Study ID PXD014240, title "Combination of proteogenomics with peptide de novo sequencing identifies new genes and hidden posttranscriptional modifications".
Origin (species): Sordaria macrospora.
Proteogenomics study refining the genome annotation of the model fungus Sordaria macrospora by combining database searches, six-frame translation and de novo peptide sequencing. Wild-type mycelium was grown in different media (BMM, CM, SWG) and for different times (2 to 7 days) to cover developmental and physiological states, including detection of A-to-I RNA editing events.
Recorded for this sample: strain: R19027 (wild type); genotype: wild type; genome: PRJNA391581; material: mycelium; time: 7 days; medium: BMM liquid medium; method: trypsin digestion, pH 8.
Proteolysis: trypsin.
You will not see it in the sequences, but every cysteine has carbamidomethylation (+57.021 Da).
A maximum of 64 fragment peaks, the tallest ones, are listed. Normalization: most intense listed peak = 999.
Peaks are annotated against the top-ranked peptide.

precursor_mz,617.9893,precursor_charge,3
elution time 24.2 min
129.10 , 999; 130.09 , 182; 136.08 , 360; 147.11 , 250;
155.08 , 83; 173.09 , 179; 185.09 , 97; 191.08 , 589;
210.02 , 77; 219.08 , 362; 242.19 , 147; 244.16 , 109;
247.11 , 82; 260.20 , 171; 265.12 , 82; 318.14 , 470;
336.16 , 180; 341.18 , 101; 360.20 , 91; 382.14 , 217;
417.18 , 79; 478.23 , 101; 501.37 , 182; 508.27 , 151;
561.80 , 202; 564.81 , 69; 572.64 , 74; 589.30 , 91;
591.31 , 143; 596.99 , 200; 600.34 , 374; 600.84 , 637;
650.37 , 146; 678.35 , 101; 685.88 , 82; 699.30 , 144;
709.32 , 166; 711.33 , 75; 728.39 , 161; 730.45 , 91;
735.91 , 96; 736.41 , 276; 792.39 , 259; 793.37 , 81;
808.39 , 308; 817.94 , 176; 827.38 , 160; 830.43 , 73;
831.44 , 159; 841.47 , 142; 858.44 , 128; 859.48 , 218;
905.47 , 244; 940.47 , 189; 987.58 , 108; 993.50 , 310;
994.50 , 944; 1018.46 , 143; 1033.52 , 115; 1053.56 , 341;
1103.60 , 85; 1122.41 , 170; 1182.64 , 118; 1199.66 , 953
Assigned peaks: [(147.11, "y1 +K"), (260.20, "y2 +I"), (501.37, "y4 +KL"), (730.45, "y6 +ND"), (859.48, "y7 +E"), (987.58, "y8 +K"), (1199.66, "y10 +PD"), (600.34, "y10^2"), (735.91, "y13^2 +TAV"), (219.08, "b2 +M(ox)A"), (382.14, "b3 +Y"), (129.10, "y1-H2O"), (130.09, "y1-NH3"), (242.19, "y2-H2O"), (841.47, "y7-H2O"), (1182.64, "y10-NH3"), (155.08, "b2-CH4SO"), (318.14, "b3-CH4SO"), (589.30, "b6-CH4SO"), (191.08, "a2"), (336.16, "internal-AYT"), (341.18, "internal-PDK"), (136.08, "immonium Y")]
Call: M(ox)AYTAVPDKENDKLIK, probability 0.99
Formula: C81H134N20O27S | Monoisotopic mass: 1850.9448 Da | Intensity explained: 47% | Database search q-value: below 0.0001 | Protein's organism: Sordaria macrospora | Observed mass: 1850.946 Da
Apparently also in the isolation window: TTQLNSISM(ox)PK [z=2] - y2 244.16, y4 478.23, y5 591.31, y6 678.35, y7 792.39, y8 905.47